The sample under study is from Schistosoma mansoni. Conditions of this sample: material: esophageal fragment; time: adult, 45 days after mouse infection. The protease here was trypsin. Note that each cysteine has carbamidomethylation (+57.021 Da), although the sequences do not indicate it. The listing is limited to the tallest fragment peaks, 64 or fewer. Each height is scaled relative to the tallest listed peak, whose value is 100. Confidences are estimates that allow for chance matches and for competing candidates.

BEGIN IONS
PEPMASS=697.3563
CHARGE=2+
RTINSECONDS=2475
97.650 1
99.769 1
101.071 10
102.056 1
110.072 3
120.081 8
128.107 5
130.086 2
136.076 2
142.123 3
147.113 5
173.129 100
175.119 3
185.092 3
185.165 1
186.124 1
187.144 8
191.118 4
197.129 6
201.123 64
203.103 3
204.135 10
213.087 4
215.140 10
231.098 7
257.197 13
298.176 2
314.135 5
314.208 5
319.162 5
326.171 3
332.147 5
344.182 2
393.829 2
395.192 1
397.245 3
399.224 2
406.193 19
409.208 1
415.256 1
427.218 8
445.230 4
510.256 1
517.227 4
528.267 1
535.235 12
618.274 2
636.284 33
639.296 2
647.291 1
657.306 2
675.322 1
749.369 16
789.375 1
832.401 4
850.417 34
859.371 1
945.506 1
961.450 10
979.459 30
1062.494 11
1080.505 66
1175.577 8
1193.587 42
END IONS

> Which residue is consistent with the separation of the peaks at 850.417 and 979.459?
They sit 129.042 apart, and that matches glutamate (E) (residue mass 129.043).

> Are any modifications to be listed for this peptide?
Nope.

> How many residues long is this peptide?
It contains 13 residues.

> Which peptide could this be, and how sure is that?
TVITETLTESDGK, 0.99

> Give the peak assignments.
173.129 [a2]; 1080.505 [y10]; 201.123 [b2]; 1193.587 [y11]; 850.417 [y8]; 636.284 [y6]; 979.459 [y9]; 406.193 [y4]; 749.369 [y7]; 535.235 [y5]; 1062.494 [y10-H2O]; 204.135 [y2]; 961.450 [y9-H2O]; 215.140 [internal IT]; 187.144 [internal IT-CO]; 1175.577 [y11-H2O]; 231.098 [internal TE]; 197.129 [internal IT-H2O]; 314.208 [b3]; 332.147 [internal TET]; 314.135 [internal TET-H2O]; 319.162 [y3]; 147.113 [y1]; 832.401 [y8-H2O]; 517.227 [y5-H2O]; 445.230 [internal ITET]; 213.087 [internal TE-H2O]; 397.245 [b4-H2O]; 203.103 [internal TE-CO]; 326.171 [internal ITE-H2O]; 344.182 [internal ITE]; 130.086 [y1-NH3]; 618.274 [y6-H2O]; 186.124 [y2-H2O]; 415.256 [b4]; 102.056 [imm(E)]

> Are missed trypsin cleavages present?
Zero missed sites.

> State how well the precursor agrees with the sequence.
Error in ppm: -0.3 (calculated m/z 697.3565).

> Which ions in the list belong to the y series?
y1, y2, y3, y4, y5, y6, y7, y8, y9, y10 and y11.

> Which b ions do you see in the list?
b2, b3 and b4.